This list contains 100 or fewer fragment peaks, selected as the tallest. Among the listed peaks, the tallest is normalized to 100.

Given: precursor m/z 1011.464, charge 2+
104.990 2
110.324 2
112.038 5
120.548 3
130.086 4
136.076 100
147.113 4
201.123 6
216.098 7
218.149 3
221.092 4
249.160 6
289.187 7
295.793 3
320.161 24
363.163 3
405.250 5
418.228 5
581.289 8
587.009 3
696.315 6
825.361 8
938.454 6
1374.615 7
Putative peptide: VGYISQFEC[Carbamidomethyl]IEDYEAAK
Estimated confidence: very strong
Next best: n/a
Modifications: carbamidomethylation on C9 | Molecular formula: C90H132N20O31S | Calculated monoisotopic mass: 2020.9088 Da | Matched intensity: 87% | Bond coverage: 10 of 16 | Source protein: N-acetyltransferase domain-containing protein (TPE_2317, S6A4U5) | Protein positions: 88-104 | Neutral mass: 2020.913 Da | Order not shown by the fragments: V1-Y3, I4-Q6, F7-C9
Annotated peaks: 136.076 Imm-Y; 320.161 b3; 581.289 y5; 825.361 y7; 1374.615 y11; 216.098 internal SQ; 289.187 y3; 201.123 y2-NH3; 938.454 y8; 696.315 y6; 418.228 y4; 221.092 internal GY; 130.086 y1-NH3; 147.113 y1; 363.163 internal SQF; 218.149 y2

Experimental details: Recorded for this sample: organism: Treponema pedis; material: cell pellet. The protein sample was treated with trypsin for digestion. These spectra were measured on Q Exactive.